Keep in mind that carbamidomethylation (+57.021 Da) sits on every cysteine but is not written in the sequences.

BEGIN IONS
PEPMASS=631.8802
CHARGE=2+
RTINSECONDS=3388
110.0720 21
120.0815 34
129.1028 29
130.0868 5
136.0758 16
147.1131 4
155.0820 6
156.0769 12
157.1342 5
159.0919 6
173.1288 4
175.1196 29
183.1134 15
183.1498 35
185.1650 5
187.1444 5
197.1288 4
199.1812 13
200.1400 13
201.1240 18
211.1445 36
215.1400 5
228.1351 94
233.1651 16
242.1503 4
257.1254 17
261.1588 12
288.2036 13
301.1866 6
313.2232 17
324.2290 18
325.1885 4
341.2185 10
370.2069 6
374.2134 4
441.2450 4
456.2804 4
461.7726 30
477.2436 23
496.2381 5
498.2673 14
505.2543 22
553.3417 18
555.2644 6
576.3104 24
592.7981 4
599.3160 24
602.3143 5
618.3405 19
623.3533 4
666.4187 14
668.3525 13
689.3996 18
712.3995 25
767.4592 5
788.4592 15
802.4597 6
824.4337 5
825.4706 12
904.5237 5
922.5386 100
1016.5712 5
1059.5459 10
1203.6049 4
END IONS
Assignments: 156.0769 y1 +H | 257.1254 y2 +T | 370.2069 y3 +I | 441.2450 y4 +A | 498.2673 y5 +G | 599.3160 y6 +T | 712.3995 y7 +L | 922.5386 y9 +PL | 461.7726 y9^2+ | 228.1351 b3 +AGV | 341.2185 b4 +L | 904.5237 y9-H2O | 200.1400 a3 | 313.2232 a4 | 242.1503 int. GAI | 324.2290 int. LPL | 110.0720 imm(H)
Putative peptide: AGVLPLLTGAITH
Certainty: 99%
Runners-up: -
Modifications: none
Chemical formula: C58H99N15O16
Taxon: Homo sapiens
Stretches of unproven order: A1-V3, P5-L6

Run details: Origin (species): Homo sapiens. Precursor fragmentation: HCD.